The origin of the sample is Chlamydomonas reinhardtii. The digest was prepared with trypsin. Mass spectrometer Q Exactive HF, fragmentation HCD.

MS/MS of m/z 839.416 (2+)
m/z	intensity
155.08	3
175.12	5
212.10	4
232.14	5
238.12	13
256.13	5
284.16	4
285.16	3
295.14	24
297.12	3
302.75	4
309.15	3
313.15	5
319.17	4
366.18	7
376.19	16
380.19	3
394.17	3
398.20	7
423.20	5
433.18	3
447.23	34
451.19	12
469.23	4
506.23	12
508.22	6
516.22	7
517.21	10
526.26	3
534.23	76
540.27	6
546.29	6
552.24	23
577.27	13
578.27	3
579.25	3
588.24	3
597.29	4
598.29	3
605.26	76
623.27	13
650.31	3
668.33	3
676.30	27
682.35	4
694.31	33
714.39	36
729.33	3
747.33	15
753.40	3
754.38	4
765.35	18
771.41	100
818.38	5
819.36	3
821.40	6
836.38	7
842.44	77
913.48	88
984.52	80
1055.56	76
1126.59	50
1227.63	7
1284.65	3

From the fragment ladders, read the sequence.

The uncharged mass of the precursor at m/z 839.416 (2+) is 1676.817 Da.

The y ions, taken from the C-terminus, build up from water plus a proton (19.018):
y1 175.12: +156.10 = R
y2 232.14: +57.02 = G
y3 319.17: +87.03 = S
y4 376.19: +57.02 = G
y5 447.23: +71.04 = A
y6 546.29: +99.06 = V
y8 714.39: +168.10 = possibly A + P
y9 771.41: +57.02 = G
y10 842.44: +71.03 = A
y11 913.48: +71.04 = A
y12 984.52: +71.04 = A
y13 1055.56: +71.04 = A
y14 1126.59: +71.03 = A
y16 1284.65: +158.06 = possibly A + S, or G + T
Delta (MH+ - last y): 393.17 = a gap, not read here

In the b series, reading runs from the N-terminus and begins at a proton (1.007):
b ion 297.12: +296.11 = a gap, not read here
b ion 394.17: +97.05 = P
b ion 451.19: +57.02 = G
b ion 552.24: +101.05 = T
b ion 623.27: +71.03 = A
b ion 694.31: +71.04 = A
b ion 765.35: +71.04 = A
b ion 836.38: +71.03 = A

Together the steps give [296.11]PGTAAAAAG[168.10]VAGSGR, with each open stretch written as its mass.

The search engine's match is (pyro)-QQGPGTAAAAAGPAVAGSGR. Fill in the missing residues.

296.11 Da is (pyro)-QQG, whose residues add up to 296.112.
168.10 Da is PA, whose residues add up to 168.090.
Its calculated mass is 1676.823 Da, and the precursor gives 1676.817.

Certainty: very strong
Assigned peaks: 175.12 -> y1, 232.14 -> y2, 319.17 -> y3, 376.19 -> y4, 447.23 -> y5, 546.29 -> y6, 714.39 -> y8, 771.41 -> y9, 842.44 -> y10, 913.48 -> y11, 984.52 -> y12, 1055.56 -> y13, 1126.59 -> y14, 1284.65 -> y16, 297.12 -> b3, 394.17 -> b4, 451.19 -> b5, 552.24 -> b6, 623.27 -> b7, 694.31 -> b8, 765.35 -> b9, 836.38 -> b10, 753.40 -> y9-H2O, 754.38 -> y9-NH3, 682.35 -> y17-H2O^2, 433.18 -> b5-H2O, 534.23 -> b6-H2O, 605.26 -> b7-H2O, 676.30 -> b8-H2O, 747.33 -> b9-H2O, 818.38 -> b10-H2O, 819.36 -> b10-NH3, 212.10 -> a2, 366.18 -> a4, 423.20 -> a5, 155.08 -> internal GP, 238.12 -> internal PGT-H2O, 256.13 -> internal PGT, 285.16 -> internal AAAA, 313.15 -> internal GPGT, 398.20 -> internal PGTAA